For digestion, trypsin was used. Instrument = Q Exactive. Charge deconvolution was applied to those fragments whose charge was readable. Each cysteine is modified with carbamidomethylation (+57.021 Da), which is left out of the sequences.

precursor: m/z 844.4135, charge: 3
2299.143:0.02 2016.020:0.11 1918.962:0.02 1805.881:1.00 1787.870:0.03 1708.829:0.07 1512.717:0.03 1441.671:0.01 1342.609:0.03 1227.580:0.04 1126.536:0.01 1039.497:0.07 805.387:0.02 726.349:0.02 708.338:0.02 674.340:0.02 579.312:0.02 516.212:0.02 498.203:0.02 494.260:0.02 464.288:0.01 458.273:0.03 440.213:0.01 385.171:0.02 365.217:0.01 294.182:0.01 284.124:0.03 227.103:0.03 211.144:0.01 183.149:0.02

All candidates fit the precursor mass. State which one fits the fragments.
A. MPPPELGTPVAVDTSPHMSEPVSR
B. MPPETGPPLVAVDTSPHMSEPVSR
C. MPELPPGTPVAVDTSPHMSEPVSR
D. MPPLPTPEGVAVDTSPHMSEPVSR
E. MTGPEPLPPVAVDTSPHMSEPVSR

E, sequence MTGPEPLPPVAVDTSPHMSEPVSR.

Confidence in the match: 99%
Marked peaks: 458.273 -> y4, 674.340 -> y6, 805.387 -> y7, 1039.497 -> y9, 1126.536 -> y10, 1227.580 -> y11, 1342.609 -> y12, 1441.671 -> y13, 1512.717 -> y14, 1708.829 -> y16, 1805.881 -> y17, 1918.962 -> y18, 2016.020 -> y19, 2299.143 -> y22, 516.212 -> b5, 726.349 -> b7, 1787.870 -> y17-H2O, 498.203 -> b5-H2O, 708.338 -> b7-H2O, 183.149 -> PL-CO internal, 211.144 -> PL internal, 227.103 -> PE internal, 284.124 -> GPE internal, 294.182 -> PPV internal, 365.217 -> PPVA internal, 385.171 -> TGPE internal, 464.288 -> PPVAV internal, 579.312 -> PPVAVD internal